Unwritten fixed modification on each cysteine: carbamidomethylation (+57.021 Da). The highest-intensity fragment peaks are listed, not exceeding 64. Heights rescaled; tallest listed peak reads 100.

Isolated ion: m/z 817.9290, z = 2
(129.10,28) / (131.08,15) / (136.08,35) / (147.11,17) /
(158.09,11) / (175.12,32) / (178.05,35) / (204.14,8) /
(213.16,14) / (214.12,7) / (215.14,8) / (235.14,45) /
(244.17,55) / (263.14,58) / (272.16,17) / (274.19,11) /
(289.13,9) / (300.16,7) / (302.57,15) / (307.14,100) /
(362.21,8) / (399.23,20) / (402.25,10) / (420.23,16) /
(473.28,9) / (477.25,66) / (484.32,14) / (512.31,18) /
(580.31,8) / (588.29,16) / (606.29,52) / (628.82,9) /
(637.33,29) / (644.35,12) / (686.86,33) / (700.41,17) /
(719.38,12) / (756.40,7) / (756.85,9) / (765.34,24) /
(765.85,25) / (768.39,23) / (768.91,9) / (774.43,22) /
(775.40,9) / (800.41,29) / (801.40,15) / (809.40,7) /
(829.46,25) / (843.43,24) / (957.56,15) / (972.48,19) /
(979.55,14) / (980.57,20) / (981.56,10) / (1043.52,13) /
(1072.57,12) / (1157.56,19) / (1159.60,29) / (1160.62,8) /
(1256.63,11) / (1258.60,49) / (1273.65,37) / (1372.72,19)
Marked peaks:
  175.12 y1+ +R
  274.19 y2+ +V
  700.41 y6+
  829.46 y7+ +E
  957.56 y8+ +K
  1072.57 y9+ +D
  1159.60 y10+ +S
  580.31 y10++
  1273.65 y11+ +N
  637.33 y11++
  1372.72 y12+ +V
  686.86 y12++
  768.39 y13++ +Y
  263.14 b2+ +VY
  362.21 b3+ +V
  158.09 y1-NH3+
  1256.63 y11-NH3+
  628.82 y11-NH3++
  235.14 a2+
  136.08 Y immonium
Best candidate: VYVNSDKEQQAVVR [near certain]
Modified residues: none | Chemical formula: C70H115N21O24 | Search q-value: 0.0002 | Protein: Uncharacterized protein (GEV33_014425, A0A8J6H507) | Neutral mass: 1633.843 Da

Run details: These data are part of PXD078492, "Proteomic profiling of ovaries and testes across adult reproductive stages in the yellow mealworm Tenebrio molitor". Material from Tenebrio molitor was analysed. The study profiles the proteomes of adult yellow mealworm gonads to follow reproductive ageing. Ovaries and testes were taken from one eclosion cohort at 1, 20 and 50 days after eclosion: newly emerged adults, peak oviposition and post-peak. Conditions of this sample: material: ovary; time: 1 days post-eclosion. The peptides come from proteins digested with trypsin. Precursors were fragmented using HCD; instrument: Q Exactive HF.